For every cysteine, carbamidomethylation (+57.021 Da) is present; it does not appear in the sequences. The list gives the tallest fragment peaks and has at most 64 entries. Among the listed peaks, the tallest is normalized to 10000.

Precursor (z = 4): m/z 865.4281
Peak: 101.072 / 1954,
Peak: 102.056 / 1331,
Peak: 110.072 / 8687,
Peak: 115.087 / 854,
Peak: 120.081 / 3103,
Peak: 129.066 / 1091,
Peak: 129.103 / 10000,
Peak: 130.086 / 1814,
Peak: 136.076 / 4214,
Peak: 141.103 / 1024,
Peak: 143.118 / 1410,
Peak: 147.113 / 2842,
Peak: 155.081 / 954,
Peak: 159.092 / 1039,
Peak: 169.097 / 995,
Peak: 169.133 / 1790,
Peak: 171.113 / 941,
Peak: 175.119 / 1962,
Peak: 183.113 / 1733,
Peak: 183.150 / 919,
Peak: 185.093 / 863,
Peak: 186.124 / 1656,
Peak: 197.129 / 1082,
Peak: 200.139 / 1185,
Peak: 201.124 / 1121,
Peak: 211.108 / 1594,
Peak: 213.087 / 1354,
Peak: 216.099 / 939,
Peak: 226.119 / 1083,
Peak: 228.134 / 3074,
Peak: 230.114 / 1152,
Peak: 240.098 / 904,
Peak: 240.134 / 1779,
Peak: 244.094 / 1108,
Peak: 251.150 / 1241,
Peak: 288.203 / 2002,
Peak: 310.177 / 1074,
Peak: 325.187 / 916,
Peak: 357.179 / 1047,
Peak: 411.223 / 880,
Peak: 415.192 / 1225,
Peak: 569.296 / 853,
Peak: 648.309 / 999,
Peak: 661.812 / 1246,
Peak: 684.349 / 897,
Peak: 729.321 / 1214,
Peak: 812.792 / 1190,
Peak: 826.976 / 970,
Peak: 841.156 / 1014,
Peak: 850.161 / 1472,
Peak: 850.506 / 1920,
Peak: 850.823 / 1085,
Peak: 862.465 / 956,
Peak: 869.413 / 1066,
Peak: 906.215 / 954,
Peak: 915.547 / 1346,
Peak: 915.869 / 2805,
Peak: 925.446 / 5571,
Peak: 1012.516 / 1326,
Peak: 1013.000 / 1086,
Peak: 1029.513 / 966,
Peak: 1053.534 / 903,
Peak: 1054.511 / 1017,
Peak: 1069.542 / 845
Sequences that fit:
  LNEQYEHASIHLWDLLEGKEKPVCGTTYK: fairly high
Modifications: only the fixed ones; Molecular formula: C155H236N40O48S; Calculated monoisotopic mass: 3457.6976 Da; From protein: Caprin-1 (CAPRIN1, Q14444); Species: Homo sapiens; Precursor neutral mass: 3457.683 Da; Residues the ladder does not order: L1-N2, Q4-Y5, E6-H11, W13-E17, G18-E20, P22-V23, G25-T26
Labelled peaks: {"101.072": "imm Q", "102.056": "imm E", "110.072": "imm H", "129.103": "y1-18", "130.086": "y1-17", "136.076": "imm Y", "147.113": "y1", "159.092": "imm W", "200.139": "a2", "211.108": "b2-17", "228.134": "b2", "310.177": "y2", "357.179": "b3", "411.223": "y3", "569.296": "y5", "648.309": "b5", "661.812": "b11^2", "684.349": "y12^2", "729.321": "y6", "925.446": "y8", "1012.516": "y17^2", "1053.534": "y9"}

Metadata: The material is from Homo sapiens. Protease for the digest: trypsin. Fragmented using HCD.